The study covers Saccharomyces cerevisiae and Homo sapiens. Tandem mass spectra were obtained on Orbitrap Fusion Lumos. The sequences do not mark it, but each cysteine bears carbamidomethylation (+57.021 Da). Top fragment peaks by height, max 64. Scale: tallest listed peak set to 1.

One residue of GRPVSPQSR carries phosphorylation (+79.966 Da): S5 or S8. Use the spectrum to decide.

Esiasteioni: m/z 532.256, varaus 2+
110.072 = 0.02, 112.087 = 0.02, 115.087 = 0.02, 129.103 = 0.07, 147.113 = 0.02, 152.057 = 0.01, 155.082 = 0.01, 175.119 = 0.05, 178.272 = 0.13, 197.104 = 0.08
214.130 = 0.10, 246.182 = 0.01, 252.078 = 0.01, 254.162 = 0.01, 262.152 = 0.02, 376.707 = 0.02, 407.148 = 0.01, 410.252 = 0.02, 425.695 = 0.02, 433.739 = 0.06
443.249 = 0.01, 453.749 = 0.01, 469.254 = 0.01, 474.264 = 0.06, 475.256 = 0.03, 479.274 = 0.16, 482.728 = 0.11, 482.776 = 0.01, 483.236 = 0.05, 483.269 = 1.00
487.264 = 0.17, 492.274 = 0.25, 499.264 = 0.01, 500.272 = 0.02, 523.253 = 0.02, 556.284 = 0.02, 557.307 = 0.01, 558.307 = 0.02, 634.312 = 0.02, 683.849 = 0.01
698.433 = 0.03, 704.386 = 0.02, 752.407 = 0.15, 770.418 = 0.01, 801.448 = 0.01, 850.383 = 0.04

Position of the modification: S5. Written out: GRPVS[Phospho]PQSR. The signal assigned to y(2) at 262.152 and y(4) at 487.264 is compatible with S5 and not with S8.

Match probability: 99%
Ions assigned: 175.119 is y(1) | 262.152 is y(2) | 487.264 is y(4) | 850.383 is y(7) | 425.695 is y(7)++ | 214.130 is b(2) | 410.252 is b(4) | 469.254 is y(4)-H2O | 556.284 is y(5)-H3PO4 | 752.407 is y(7)-H3PO4 | 376.707 is y(7)-H3PO4++ | 197.104 is b(2)-NH3 | 479.274 is b(5)-H3PO4 | 704.386 is b(7)-H3PO4 | 483.269 is prec-H3PO4++ | 523.253 is prec-H2O++ | 254.162 is internal-RP | 112.087 is imm. R-NH3